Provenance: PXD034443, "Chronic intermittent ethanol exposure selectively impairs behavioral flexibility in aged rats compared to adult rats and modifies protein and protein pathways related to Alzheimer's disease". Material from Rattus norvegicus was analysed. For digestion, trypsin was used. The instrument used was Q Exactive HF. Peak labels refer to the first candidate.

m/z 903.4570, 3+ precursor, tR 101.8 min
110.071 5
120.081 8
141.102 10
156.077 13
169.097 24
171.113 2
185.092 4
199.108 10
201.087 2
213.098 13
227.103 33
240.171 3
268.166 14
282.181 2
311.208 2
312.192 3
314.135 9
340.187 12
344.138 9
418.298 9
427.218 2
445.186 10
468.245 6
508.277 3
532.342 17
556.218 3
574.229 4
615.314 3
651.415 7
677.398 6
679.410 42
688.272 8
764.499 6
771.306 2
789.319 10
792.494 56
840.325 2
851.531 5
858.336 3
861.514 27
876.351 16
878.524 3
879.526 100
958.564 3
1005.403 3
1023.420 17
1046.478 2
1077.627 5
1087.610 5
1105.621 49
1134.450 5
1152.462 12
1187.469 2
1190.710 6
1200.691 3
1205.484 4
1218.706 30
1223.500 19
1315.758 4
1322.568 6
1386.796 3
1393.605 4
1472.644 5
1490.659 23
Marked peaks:
y1: 156.077
y2: 213.098
y3: 344.138
y4: 445.186
y5: 574.229
y6: 688.272
y7: 789.319
y8: 876.351
y9: 1023.420
y10: 1152.462
y11: 1223.500
y12: 1322.568
y13: 1393.605
y14: 1490.659
b1: 418.298
b2: 532.342
b3: 679.410
b4: 792.494
b5: 879.526
b7: 1105.621
b8: 1218.706
b9: 1315.758
b10: 1386.796
y5-18: 556.218
y7-18: 771.306
y8-18: 858.336
y9-18: 1005.403
y10-18: 1134.450
y11-18: 1205.484
y14-18: 1472.644
b5-18: 861.514
b6-18: 958.564
b7-18: 1087.610
b8-18: 1200.691
a3: 651.415
a4: 764.499
a5: 851.531
a7: 1077.627
a8: 1190.710
internal-PA-28: 141.102
internal-PA: 169.097
internal-AV: 171.113
internal-SP: 185.092
internal-PE-28: 199.108
internal-AE: 201.087
internal-PE: 227.103
internal-PAV: 268.166
internal-LPA: 282.181
internal-SPE: 314.135
internal-PEL: 340.187
internal-LSPE: 427.218
internal-PAVAE: 468.245
internal-PELPA: 508.277
internal-PAVAEF: 615.314
Imm-H: 110.071
Imm-F: 120.081
Candidates, best first: {"[TMTpro]-LNFLSPELPAVAEFSTNETMGH": 0.99}
Modifications: a TMTpro tag on the N-terminus
Formula: C115[13C]7H187N27[15N]2O38S
Calculated monoisotopic mass: 2707.3488 Da
Precursor error: +0.1 ppm
Share of listed intensity explained: 97%
Protein match: Trifunctional enzyme subunit beta, mitochondrial (Hadhb, Q60587)
Residues: 205-226
Taxon: Rattus norvegicus
Stretches of unproven order: P6-E7